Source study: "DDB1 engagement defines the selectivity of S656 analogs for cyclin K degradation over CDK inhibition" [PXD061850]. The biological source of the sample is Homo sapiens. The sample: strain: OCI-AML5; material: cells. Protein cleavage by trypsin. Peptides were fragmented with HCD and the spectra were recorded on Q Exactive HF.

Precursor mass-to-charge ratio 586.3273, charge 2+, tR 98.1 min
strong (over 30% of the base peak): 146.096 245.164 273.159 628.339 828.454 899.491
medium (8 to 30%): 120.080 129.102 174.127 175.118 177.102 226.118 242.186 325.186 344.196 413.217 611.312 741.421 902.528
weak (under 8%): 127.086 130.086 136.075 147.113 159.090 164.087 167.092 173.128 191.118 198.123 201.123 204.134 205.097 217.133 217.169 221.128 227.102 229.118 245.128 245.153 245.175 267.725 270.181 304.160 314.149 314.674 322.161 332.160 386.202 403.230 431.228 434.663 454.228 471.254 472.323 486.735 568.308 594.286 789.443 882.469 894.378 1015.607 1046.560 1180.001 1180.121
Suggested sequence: (+26.02)-VFASLPQVER
How sure: probable
Close rivals: none found
Modified residues: an acetaldehyde adduct on the N-terminus
Calculated monoisotopic mass: 1170.6397 Da
Mass error: +0.3 ppm
Matched intensity: 64%
Bond coverage: 8 of 9
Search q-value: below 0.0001
Protein: WD repeat-containing protein 1 (WDR1, O75083)
Protein positions: 8-17
Species: Homo sapiens
Precursor neutral mass: 1170.640 Da
Order not shown by the fragments: P6-Q7
Assigned peaks: 120.08 -> immonium F; 173.13 -> int(SL-CO); 175.12 -> y1; 198.12 -> int(PQ-CO); 201.12 -> int(SL); 226.12 -> int(PQ); 229.12 -> int(VE); 245.16 -> a2; 273.16 -> b2; 304.16 -> y2; 314.67 -> y5²⁺; 325.19 -> int(PQV); 344.20 -> b3; 386.20 -> y3-NH3; 403.23 -> y3; 413.22 -> b4-H2O; 431.23 -> b4; 454.23 -> int(PQVE); 611.31 -> y5-NH3; 628.34 -> y5; 741.42 -> y6; 828.45 -> y7; 882.47 -> y8-NH3; 899.49 -> y8; 1046.56 -> y9